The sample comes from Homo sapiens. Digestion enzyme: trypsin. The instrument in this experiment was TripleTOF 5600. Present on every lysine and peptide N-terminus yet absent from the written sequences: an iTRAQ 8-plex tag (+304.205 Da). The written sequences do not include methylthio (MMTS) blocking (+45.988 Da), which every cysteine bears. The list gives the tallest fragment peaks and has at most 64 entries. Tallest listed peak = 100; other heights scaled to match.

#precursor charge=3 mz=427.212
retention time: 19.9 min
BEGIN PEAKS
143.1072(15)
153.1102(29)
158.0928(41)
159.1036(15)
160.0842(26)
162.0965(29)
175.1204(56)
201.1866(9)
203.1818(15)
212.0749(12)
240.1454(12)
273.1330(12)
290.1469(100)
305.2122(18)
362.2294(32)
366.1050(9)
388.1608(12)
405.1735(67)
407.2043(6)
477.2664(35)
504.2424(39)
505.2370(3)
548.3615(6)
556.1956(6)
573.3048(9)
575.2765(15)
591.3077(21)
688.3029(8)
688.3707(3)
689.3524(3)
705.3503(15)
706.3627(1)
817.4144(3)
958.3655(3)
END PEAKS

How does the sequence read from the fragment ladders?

Precursor: m/z 427.212; charge: 3+; neutral mass: 1278.614 Da.

y fragments, read from the C-terminus, starting with one water and one proton (19.018):
y1 175.1204: +156.1026 = R
y2 290.1469: +115.0265 = D
y3 405.1735: +115.0266 = D
y4 504.2424: +99.0689 = V
y5 575.2765: +71.0341 = A
The last y ion falls 704.34 short of MH+, which corresponds to a gap, left open

Here is the b series, read from the N-terminus and starting from a proton (1.007):
b1 362.2294: +361.2221 = G with the terminal +304.21
b2 477.2664: +115.0370 = D
b3 591.3077: +114.0413 = N
b4 705.3503: +114.0426 = N

The sequence assigned to this spectrum is GDNNAVDDR, and its computed mass is 1278.611 Da.

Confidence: confident
Interpreted peaks: 158.0928 -> y1-NH3 | 175.1204 -> y1 | 290.1469 -> y2 | 305.2122 -> intact tag | 362.2294 -> b1 | 405.1735 -> y3 | 477.2664 -> b2 | 504.2424 -> y4 | 573.3048 -> b3-H2O | 575.2765 -> y5 | 591.3077 -> b3 | 705.3503 -> b4